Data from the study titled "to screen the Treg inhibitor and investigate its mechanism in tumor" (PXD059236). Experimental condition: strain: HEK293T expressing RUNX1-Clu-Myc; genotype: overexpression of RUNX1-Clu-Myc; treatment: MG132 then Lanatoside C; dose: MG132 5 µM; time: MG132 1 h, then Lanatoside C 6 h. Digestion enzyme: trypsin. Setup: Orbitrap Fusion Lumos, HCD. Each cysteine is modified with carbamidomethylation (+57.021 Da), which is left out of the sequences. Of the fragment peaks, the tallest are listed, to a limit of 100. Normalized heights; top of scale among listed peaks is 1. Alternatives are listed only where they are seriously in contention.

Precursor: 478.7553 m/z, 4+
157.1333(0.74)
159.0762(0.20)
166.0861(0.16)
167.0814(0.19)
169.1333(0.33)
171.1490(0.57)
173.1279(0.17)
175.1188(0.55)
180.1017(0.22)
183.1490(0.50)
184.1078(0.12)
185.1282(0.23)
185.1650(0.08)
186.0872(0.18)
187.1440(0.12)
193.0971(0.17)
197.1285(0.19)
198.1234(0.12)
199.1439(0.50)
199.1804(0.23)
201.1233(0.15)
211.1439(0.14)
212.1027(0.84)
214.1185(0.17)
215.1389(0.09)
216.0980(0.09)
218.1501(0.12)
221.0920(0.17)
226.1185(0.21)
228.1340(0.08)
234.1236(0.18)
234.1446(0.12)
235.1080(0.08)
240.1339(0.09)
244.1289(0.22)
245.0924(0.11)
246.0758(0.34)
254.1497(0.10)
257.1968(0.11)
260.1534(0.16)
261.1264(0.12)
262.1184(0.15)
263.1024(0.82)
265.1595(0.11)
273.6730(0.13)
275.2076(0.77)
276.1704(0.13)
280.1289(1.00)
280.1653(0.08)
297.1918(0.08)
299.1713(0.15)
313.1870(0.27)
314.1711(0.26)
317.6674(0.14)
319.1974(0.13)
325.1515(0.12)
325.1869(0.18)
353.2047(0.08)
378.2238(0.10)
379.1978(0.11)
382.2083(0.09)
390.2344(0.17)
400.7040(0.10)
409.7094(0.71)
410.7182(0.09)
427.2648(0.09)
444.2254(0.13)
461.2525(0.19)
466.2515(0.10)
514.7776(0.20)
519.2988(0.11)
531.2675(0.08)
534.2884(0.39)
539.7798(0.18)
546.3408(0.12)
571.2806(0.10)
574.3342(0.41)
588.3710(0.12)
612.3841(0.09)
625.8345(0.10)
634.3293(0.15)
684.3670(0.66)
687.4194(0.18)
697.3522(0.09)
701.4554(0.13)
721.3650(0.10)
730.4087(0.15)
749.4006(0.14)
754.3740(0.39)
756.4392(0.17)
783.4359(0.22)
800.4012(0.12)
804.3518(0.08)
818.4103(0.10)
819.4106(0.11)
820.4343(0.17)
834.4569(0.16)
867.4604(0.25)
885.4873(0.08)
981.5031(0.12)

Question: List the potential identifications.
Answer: FKGQILM[Oxidation]PNIGYGSN[Deamidated]KK, 99%

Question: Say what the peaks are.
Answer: 275.2076 [y2] | 574.3342 [b5] | 534.2884 [y5] | 754.3740 [y7] | 867.4604 [y8] | 461.2525 [b4] | 539.7798 [y10²⁺] | 687.4194 [b6] | 390.2344 [y3] | 834.4569 [b7] | 276.1704 [b2] | 444.2254 [b4-NH3] | 981.5031 [y9] | 546.3408 [a5] | 819.4106 [b15²⁺] | 257.1968 [y2-H2O] | 697.3522 [y6] | 531.2675 [y10-NH3²⁺]

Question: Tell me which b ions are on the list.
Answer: b2, b4, b5, b6, b7 and b15.